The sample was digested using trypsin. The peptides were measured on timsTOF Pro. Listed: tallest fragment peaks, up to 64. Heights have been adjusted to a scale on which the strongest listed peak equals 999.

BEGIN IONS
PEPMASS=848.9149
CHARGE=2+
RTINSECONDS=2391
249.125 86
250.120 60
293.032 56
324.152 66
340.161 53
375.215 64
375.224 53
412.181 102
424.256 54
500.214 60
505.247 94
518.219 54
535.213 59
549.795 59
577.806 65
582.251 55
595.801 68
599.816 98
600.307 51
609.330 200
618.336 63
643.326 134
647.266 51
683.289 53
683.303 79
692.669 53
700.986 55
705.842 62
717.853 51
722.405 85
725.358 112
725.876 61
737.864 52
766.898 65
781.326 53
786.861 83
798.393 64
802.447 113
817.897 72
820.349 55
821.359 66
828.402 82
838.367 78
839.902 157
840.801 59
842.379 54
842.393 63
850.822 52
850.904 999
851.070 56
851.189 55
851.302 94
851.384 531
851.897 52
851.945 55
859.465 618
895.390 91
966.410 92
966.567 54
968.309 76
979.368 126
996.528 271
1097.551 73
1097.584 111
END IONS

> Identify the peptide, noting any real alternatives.
* TFYSTTHGALLSGWR - 0.99

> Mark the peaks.
b2 = 249.13, int TTH = 340.16, b3 = 412.18, y4 = 505.25, b5-H2O = 582.25, y11++ = 599.82, y5 = 618.34, y12++ = 643.33, b6-H2O = 683.30, y14++ = 798.39, y7 = 802.45, b7-H2O = 820.35, b7 = 838.37, prec-H2O++ = 839.90, y8 = 859.47, b8 = 895.39, b9 = 966.41, y9 = 996.53, y10 = 1097.58

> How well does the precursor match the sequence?
The expected m/z is 848.9257, making the error -12.8 ppm.

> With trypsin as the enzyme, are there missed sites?
Zero.

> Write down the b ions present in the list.
b2, b3, b7, b8 and b9.